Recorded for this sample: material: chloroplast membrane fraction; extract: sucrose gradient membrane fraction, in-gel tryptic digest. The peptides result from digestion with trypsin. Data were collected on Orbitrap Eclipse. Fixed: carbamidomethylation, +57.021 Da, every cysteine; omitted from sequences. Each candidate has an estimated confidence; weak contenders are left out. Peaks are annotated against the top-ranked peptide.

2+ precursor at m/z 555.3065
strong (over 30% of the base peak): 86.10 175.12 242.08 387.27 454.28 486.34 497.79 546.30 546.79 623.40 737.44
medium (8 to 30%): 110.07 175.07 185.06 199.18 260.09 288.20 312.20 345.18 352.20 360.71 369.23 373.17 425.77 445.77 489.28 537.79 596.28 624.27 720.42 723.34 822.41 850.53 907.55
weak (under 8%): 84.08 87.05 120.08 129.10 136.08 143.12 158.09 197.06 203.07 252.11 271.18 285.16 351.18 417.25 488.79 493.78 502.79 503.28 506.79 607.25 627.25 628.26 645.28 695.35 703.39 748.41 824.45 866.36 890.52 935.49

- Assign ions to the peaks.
  imm L/I at 86.10 | imm N at 87.05 | imm H at 110.07 | y1-NH3+ at 158.09 | a2+ at 175.07 | y1+ at 175.12 | b2-H2O+ at 185.06 | b2+ at 203.07 | b3-H2O+ at 242.08 | internal-NH at 252.11 | b3+ at 260.09 | y2-NH3+ at 271.18 | internal-GLN at 285.16 | y2+ at 288.20 | y5++ at 312.20 | a4+ at 345.18 | internal-NHV at 351.18 | y6-NH3++ at 360.71 | y6++ at 369.23 | b4+ at 373.17 | y3+ at 387.27 | y7-NH3++ at 417.25 | y7++ at 425.77 | y8-NH3++ at 445.77 | y8++ at 454.28 | y4+ at 486.34 | y9-H2O++ at 488.79 | y9-NH3++ at 489.28 | y9++ at 497.79 | parent-H2O++ at 546.30 | parent-NH3++ at 546.79 | a6+ at 596.28 | b6-NH3+ at 607.25 | y5+ at 623.40 | b6+ at 624.27 | a7+ at 695.35 | y6-NH3+ at 720.42 | b7+ at 723.34 | y6+ at 737.44 | b8+ at 822.41 | y7+ at 850.53 | y8-NH3+ at 890.52 | y8+ at 907.55 | b9+ at 935.49

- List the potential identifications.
  1. DSGLNHVVIR [99%]

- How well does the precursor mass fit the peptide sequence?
  The calculated value is m/z 555.3067, and the resulting error is -0.4 ppm.

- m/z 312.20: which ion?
  The annotation at m/z 312.20 is y5++, which stands for the last 5 residues (HVVIR), charge 2+.